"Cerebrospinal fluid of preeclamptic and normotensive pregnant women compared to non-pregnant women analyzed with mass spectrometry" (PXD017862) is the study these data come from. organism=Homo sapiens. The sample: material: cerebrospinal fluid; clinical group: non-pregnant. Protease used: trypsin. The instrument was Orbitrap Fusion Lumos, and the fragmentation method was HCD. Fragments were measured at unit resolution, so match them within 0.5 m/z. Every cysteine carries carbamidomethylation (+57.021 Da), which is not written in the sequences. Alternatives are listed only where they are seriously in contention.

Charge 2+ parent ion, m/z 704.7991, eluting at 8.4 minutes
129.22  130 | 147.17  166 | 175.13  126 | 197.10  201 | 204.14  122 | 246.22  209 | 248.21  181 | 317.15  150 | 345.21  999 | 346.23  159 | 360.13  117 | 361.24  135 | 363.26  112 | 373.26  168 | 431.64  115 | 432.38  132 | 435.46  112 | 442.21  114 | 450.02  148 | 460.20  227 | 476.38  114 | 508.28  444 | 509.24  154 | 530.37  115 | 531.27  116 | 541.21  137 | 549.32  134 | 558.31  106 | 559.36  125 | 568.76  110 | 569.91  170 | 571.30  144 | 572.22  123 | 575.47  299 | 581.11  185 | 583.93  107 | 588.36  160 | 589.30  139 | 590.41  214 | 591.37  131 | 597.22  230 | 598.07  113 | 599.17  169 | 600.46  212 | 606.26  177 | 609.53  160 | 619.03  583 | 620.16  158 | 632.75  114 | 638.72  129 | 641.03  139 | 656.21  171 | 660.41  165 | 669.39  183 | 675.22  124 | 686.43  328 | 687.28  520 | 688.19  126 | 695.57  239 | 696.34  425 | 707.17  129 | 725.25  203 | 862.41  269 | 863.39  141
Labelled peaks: y1 = 175.13; b4 = 317.15; y6^2 = 363.26; y10^2 = 575.47; y11^2 = 619.03; y12^2 = 669.39; y6 = 725.25; y7 = 862.41; y7 13C = 863.39
Candidate peptides:
1. ATSGTEHQ(+0.98)FCGGR: 0.80